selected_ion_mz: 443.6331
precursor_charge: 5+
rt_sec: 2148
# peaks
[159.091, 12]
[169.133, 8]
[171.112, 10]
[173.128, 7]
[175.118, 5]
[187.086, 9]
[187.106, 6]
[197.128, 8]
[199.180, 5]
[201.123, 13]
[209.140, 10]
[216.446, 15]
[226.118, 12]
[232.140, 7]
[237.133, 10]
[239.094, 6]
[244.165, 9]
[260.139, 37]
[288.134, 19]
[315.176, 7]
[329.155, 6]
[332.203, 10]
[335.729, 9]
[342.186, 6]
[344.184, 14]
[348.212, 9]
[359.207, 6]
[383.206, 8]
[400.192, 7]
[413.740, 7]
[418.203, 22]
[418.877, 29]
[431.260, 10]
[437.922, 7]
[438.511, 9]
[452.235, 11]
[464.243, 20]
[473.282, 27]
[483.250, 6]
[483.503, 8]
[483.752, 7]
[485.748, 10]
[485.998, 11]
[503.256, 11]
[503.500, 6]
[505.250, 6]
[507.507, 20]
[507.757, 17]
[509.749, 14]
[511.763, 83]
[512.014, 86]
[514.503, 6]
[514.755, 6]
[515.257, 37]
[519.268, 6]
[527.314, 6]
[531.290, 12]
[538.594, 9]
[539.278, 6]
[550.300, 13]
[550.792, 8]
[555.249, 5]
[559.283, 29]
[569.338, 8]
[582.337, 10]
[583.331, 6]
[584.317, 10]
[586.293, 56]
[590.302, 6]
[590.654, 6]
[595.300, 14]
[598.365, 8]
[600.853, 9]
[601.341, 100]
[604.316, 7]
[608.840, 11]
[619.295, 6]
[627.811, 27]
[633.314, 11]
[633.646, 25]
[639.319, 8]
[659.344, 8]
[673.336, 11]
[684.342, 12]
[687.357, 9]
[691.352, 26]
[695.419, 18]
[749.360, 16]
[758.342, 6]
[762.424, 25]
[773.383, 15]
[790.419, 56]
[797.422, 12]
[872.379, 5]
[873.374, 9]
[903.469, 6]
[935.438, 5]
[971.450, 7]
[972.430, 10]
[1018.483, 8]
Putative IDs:
1. GINARYVSVHVDNSRDLGNK	0.90
Modifications: none
Chemical formula: C93H152N32O31
Explained intensity: 11%
Bonds covered: 6 of 19
Source protein: E3 ubiquitin-protein ligase MYCBP2 (Mycbp2, Q7TPH6)
Location: 3860-3879
Species: Mus musculus
Observed mass: 2213.129 Da
Residues whose order the peaks leave open: G1-I2, N3-V9, N13-D16, L17-K20
Matched peaks: [(171.112, "b2"), (418.877, "y11^3"), (431.260, "y4"), (452.235, "y8^2"), (509.749, "y9^2"), (559.283, "y10^2"), (595.300, "b16^3"), (619.295, "y11-NH3^2"), (627.811, "y11^2"), (903.469, "y8"), (1018.483, "y9")]

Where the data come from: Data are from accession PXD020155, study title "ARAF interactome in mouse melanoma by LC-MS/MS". Organism: Mus musculus. Recorded for this sample: strain: NRAS-mutated mouse melanoma cells; material: cultured melanoma cells; medium: HAM F-12 with 10% fetal bovine serum; extract: anti-ARAF immunoprecipitation, on-bead tryptic digest. Cleaved with trypsin. Run on Q Exactive HF-X, fragmented with HCD.